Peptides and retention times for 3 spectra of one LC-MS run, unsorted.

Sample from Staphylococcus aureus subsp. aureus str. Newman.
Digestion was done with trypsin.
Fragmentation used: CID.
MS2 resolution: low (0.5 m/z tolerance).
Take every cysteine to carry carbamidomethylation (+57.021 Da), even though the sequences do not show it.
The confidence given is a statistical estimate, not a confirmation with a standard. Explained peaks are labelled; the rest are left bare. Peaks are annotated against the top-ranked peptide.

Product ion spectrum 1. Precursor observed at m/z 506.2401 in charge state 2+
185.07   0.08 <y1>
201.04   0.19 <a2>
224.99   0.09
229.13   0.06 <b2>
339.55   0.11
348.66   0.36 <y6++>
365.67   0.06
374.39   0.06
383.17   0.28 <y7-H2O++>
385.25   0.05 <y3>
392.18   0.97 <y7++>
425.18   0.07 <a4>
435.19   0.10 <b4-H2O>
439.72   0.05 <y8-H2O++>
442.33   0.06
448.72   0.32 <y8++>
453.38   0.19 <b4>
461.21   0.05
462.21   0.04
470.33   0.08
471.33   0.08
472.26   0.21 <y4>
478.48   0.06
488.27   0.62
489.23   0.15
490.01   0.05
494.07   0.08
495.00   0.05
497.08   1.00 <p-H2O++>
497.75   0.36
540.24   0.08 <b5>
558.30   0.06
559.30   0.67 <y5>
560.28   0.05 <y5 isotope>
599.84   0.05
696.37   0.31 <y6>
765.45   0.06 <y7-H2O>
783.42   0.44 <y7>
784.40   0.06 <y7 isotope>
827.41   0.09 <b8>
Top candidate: DISHSSAER(+10.01)
Confidence: 0.99
RT: 16.3 min

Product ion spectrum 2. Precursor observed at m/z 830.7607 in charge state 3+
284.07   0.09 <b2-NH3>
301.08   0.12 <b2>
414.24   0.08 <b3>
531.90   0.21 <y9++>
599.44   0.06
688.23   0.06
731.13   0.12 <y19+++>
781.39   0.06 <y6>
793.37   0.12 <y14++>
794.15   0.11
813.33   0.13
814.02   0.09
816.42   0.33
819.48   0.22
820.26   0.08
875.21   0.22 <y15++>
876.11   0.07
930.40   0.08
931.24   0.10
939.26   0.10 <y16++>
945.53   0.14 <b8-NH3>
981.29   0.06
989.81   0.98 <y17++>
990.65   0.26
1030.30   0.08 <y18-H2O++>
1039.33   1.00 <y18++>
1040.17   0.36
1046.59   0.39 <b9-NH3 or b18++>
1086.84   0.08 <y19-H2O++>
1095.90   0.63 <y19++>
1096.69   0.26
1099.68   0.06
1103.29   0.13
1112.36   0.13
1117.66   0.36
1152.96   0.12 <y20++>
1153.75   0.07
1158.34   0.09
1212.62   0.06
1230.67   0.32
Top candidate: WNIVTQYGTHIDAPIHFVENK(+8.01)
Confidence: 0.99
RT: 105.7 min

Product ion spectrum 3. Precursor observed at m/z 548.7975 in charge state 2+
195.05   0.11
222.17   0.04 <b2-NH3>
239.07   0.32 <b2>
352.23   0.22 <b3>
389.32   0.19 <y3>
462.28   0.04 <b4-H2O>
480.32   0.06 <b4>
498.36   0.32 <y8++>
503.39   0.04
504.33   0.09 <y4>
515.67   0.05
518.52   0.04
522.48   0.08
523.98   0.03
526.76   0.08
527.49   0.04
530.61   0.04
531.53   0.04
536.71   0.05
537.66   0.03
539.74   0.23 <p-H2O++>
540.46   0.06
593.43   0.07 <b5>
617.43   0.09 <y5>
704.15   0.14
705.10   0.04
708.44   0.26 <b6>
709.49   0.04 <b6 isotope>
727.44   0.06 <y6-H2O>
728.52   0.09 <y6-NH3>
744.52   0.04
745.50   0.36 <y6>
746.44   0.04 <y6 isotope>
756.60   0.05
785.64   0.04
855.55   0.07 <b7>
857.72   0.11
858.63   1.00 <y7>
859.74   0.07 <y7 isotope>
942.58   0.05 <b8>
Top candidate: THIQLDFSK(+8.01)
Confidence: 0.99
RT: 54.0 min